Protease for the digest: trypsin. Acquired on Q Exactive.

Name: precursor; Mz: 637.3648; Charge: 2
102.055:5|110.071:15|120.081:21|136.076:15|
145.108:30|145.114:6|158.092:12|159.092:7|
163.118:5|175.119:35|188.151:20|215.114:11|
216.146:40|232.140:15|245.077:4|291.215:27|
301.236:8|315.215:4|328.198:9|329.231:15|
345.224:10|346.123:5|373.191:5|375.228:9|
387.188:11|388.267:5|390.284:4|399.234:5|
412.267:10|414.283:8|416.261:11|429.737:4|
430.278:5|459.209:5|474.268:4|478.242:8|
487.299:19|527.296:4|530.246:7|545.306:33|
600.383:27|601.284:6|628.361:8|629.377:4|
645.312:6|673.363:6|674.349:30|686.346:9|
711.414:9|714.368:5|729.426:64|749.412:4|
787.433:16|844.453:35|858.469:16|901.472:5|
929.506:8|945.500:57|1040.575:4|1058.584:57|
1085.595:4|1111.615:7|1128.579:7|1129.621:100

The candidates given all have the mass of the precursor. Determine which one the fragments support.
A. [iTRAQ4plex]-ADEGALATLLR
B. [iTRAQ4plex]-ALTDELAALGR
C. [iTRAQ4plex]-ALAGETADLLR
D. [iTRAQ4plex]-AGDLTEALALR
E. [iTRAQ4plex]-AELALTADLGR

The answer is B, [iTRAQ4plex]-ALTDELAALGR.

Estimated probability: 99%
Annotated peaks: 729.426 y7, 945.500 y9, 1058.584 y10, 216.146 b1, 175.119 y1, 844.453 y8, 545.306 b4, 145.108 whole tag, 674.349 b5, 600.383 y6, 188.151 a1, 487.299 y5, 787.433 b6, 858.469 b7, 232.140 y2, 329.231 b2, 158.092 y1-NH3, 215.114 y2-NH3, 416.261 y4, 412.267 b3-H2O, 345.224 y3, 328.198 y3-NH3, 711.414 y7-H2O, 929.506 b8, 301.236 a2, 628.361 parent-H2O^2, 102.055 Imm-E, 430.278 b3, 399.234 y4-NH3, 459.209 internal LTDE, 346.123 internal TDE, 245.077 internal DE, 1040.575 y10-H2O, 527.296 b4-H2O